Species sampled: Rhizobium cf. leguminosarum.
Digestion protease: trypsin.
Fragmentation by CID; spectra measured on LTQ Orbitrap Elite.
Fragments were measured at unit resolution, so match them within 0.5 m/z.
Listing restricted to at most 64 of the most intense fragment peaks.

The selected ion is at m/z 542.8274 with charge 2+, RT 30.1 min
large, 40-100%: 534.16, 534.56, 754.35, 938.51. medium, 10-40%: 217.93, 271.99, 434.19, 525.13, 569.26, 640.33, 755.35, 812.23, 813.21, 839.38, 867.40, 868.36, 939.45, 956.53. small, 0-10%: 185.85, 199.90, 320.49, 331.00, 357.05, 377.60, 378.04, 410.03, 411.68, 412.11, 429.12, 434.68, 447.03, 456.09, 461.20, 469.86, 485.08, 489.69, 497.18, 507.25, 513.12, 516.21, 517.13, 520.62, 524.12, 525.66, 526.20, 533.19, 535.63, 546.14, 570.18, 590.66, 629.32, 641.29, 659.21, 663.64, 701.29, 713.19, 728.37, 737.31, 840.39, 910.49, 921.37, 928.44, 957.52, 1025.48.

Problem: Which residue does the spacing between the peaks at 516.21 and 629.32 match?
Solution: They sit 113.11 apart, and that matches leucine or isoleucine (L/I) (residue mass 113.08).

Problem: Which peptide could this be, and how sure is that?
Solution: RAEVLANLAK, probability 0.99

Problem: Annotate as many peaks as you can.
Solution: y2 at 217.93, y5 at 516.21, y6 at 629.32, y7 at 728.37, y9 at 928.44, b3 at 357.05, b4 at 456.09, b5 at 569.26, b6 at 640.33, b7 at 754.35, b8 at 867.40, b8^2+ at 434.19, b9 at 938.51, b7-NH3 at 737.31, b9-NH3 at 921.37, y8-H2O or a8 at 839.38, precursor-H2O^2+ at 534.16, precursor-NH3^2+ at 534.56, y5 iso1 at 517.13, b5 iso1 at 570.18, b6 iso1 at 641.29, b7 iso1 at 755.35, b8 iso1 at 868.36, b9 iso1 at 939.45

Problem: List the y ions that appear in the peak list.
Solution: y2, y5, y6, y7 and y9.